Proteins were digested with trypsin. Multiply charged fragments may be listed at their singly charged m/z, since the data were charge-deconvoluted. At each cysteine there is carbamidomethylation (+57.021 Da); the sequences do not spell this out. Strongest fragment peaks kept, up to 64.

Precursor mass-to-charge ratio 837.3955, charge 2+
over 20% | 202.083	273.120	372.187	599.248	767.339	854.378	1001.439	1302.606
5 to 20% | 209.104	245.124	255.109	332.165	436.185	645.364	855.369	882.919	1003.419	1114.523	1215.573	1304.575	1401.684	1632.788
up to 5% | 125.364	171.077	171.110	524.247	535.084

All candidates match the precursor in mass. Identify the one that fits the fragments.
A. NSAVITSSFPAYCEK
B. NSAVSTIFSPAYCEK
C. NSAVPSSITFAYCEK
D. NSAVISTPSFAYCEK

Answer: B, NSAVSTIFSPAYCEK. How many b and y ions does each candidate match? 9 for A, 12 for B, 7 for C and 8 for D.

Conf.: 99%
Marked peaks: 436.185 is y3 | 599.248 is y4 | 767.339 is y6 | 854.378 is y7 | 1001.439 is y8 | 1114.523 is y9 | 1215.573 is y10 | 1302.606 is y11 | 1401.684 is y12 | 202.083 is b2 | 273.120 is b3 | 372.187 is b4 | 255.109 is b3-H2O | 245.124 is a3